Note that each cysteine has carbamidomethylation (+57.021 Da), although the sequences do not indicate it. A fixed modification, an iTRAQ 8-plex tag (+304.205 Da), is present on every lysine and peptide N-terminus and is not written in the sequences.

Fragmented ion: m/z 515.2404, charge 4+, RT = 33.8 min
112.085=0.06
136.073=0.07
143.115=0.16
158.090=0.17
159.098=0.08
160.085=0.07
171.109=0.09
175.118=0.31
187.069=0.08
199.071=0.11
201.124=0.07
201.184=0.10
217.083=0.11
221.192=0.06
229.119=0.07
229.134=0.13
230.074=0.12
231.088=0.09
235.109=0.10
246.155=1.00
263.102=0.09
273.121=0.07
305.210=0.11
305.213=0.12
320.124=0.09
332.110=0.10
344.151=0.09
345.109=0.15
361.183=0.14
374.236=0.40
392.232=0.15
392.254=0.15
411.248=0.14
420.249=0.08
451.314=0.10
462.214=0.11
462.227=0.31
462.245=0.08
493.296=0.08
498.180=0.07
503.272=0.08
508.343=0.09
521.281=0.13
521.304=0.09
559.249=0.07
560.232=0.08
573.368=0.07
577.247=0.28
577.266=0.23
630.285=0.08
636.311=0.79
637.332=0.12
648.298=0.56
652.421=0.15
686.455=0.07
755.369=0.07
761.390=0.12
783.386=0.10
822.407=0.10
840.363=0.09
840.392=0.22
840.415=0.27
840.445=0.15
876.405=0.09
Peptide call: SEDFGLNDDLADTDAR
Confidence: 99%
Chemical formula: C78[13C]7H132N23[15N]O35
Bond coverage: 12 of 15
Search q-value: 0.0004
Fragment matches:
112.085=0.06 "none"
136.073=0.07 "none"
143.115=0.16 "none"
158.090=0.17 "y1-NH3"
159.098=0.08 "none"
160.085=0.07 "none"
171.109=0.09 "none"
175.118=0.31 "y1"
187.069=0.08 "int AD"
199.071=0.11 "int DT-H2O"
201.124=0.07 "int DL-CO"
201.184=0.10 "none"
217.083=0.11 "int DT"
221.192=0.06 "none"
229.119=0.07 "int DL"
229.134=0.13 "none"
230.074=0.12 "none"
231.088=0.09 "none"
235.109=0.10 "int DF-CO"
246.155=1.00 "y2"
263.102=0.09 "int DF"
273.121=0.07 "none"
305.210=0.11 "none"
305.213=0.12 "tag ion"
320.124=0.09 "int DFG"
332.110=0.10 "int DTD"
344.151=0.09 "y3-NH3"
345.109=0.15 "none"
361.183=0.14 "y3"
374.236=0.40 "none"
392.232=0.15 "none"
392.254=0.15 "none"
411.248=0.14 "none"
420.249=0.08 "none"
451.314=0.10 "none"
462.214=0.11 "none"
462.227=0.31 "y4"
462.245=0.08 "none"
493.296=0.08 "a2"
498.180=0.07 "none"
503.272=0.08 "b2-H2O"
508.343=0.09 "none"
521.281=0.13 "b2"
521.304=0.09 "none"
559.249=0.07 "y5-H2O"
560.232=0.08 "y5-NH3"
573.368=0.07 "none"
577.247=0.28 "none"
577.266=0.23 "y5"
630.285=0.08 "y6-H2O"
636.311=0.79 "b3"
637.332=0.12 "none"
648.298=0.56 "y6"
652.421=0.15 "none"
686.455=0.07 "none"
755.369=0.07 "none"
761.390=0.12 "y7"
783.386=0.10 "b4"
822.407=0.10 "b5-H2O"
840.363=0.09 "none"
840.392=0.22 "none"
840.415=0.27 "b5"
840.445=0.15 "none"
876.405=0.09 "y8"

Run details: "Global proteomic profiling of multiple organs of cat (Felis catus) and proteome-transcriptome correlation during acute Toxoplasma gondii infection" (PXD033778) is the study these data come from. Derived from Felis catus. Recorded for this sample: time: 7 days post-infection. Cleaved with trypsin. The instrument was TripleTOF 5600.